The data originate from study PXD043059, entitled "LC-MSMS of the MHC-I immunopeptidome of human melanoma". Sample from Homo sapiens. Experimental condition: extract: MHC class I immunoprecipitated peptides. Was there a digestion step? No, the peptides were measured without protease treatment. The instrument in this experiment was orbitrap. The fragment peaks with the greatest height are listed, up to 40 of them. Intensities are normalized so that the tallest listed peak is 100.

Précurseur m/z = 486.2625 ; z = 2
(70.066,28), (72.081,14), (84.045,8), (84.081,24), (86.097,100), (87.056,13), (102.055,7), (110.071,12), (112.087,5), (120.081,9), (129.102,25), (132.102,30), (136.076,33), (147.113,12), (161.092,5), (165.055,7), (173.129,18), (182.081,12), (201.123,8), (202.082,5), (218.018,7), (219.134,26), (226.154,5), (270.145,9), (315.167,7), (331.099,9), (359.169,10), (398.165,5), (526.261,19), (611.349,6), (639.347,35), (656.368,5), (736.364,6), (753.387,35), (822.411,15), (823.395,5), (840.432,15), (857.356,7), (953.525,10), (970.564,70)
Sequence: KPNGEINSI
Estimated confidence: 0.99
Mods: none
Formula: C41H70N12O15
Calculated mass: 970.5084 Da
Precursor mass error: +2.1 ppm
Protein's organism: Homo sapiens
Neutral mass: 970.510 Da
Stretches of unproven order: K1-P2, N3-E5
Assigned peaks:
70.066  P immonium
84.045  E-H2O immonium
84.081  K-NH3 immonium
86.097  L/I immonium
87.056  N immonium
102.055  E immonium
132.102  y1
201.123  y2-H2O
202.082  internal NS
219.134  y2
226.154  b2
315.167  y3-H2O
398.165  internal PNGE
526.261  b5
611.349  a6
639.347  b6
736.364  b7-NH3
753.387  b7
822.411  b8-H2O
823.395  b8-NH3